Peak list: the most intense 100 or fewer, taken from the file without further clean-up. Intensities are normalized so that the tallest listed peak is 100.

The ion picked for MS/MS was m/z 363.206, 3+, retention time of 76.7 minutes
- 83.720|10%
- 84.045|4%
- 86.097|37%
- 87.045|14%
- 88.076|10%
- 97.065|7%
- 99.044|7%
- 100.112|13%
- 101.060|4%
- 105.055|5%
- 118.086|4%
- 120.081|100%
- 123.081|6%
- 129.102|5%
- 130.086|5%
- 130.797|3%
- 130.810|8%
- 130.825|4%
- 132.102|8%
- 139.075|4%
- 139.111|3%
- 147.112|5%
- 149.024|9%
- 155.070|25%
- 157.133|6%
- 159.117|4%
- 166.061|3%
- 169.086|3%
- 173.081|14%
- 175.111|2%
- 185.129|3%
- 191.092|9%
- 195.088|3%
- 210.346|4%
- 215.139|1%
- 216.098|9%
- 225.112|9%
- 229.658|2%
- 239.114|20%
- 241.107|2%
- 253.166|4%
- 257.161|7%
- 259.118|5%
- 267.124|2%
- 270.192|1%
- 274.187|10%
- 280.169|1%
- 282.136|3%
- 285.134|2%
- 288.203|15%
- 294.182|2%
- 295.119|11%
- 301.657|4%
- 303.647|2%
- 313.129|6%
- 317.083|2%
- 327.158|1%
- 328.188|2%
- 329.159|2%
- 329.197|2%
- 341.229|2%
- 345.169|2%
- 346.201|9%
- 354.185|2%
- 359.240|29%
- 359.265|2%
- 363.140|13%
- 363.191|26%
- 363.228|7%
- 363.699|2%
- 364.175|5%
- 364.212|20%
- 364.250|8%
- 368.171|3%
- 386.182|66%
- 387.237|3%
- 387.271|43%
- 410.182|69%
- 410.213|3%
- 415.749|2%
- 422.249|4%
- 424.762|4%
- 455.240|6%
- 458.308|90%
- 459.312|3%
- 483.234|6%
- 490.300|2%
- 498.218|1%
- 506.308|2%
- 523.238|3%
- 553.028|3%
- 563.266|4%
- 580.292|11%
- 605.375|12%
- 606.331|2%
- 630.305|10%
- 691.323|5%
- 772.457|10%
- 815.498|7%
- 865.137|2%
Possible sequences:
- THFPFAIRV: 99%
Mods: none
Elemental formula: C53H78N14O11
Calculated mass: 1086.5974 Da
Bond coverage: 7 of 8
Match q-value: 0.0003
From protein: HEAT repeat-containing protein 1 (HEATR1, Q9H583)
Taxon: Homo sapiens
Observed mass: 1086.596 Da
What each peak is: 120.081 is immonium F, 458.308 is y_4, 386.182 is b_3, 387.271 is y_3, 86.097 is immonium L/I, 239.114 is b_2, 605.375 is y_5, 630.305 is b_5, 274.187 is y_2, 257.161 is y_2-NH3, 483.234 is b_4, 455.240 is a_4, 157.133 is internal AI-CO, 118.086 is y_1, 368.171 is b_3-H2O, 185.129 is internal AI, 459.312 is y_4 iso1, 285.134 is internal HF, 341.229 is internal AIR, 229.658 is y_4²⁺, 270.192 is internal IR

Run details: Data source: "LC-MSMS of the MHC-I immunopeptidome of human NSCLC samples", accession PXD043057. The biological material was derived from Homo sapiens. Experimental condition: material: lung tumor tissue; clinical group: non-small cell lung carcinoma; extract: MHC class I immunoprecipitation (W6/32), eluted peptides. There was no protease digestion in this experiment. Instrument of acquisition: orbitrap.